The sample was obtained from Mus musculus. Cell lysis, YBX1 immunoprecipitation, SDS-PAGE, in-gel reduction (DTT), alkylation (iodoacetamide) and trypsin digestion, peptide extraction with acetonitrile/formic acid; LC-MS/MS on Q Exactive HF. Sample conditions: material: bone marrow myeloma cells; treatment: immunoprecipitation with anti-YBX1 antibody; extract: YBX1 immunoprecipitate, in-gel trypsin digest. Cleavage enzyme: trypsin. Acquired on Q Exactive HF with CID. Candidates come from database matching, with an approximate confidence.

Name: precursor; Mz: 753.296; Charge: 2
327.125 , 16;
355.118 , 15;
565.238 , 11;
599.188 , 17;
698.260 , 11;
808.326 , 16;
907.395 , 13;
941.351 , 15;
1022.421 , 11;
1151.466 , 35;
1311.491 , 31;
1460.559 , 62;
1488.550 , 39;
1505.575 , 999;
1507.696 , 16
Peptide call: [Carbamidomethyl]-HC[Carbamidomethyl]EDVNEC[Carbamidomethyl]ETR (20%) or H[Carbamidomethyl]C[Carbamidomethyl]EDVNEC[Carbamidomethyl]ETR (20%)
Peaks accounted for (first sequence): 565.238 = y4, 808.326 = y6, 907.395 = y7, 1022.421 = y8, 1151.466 = y9, 1311.491 = y10, 355.118 = b2, 599.188 = b4, 698.260 = b5, 941.351 = b7, 327.125 = a2, 1505.575 = parent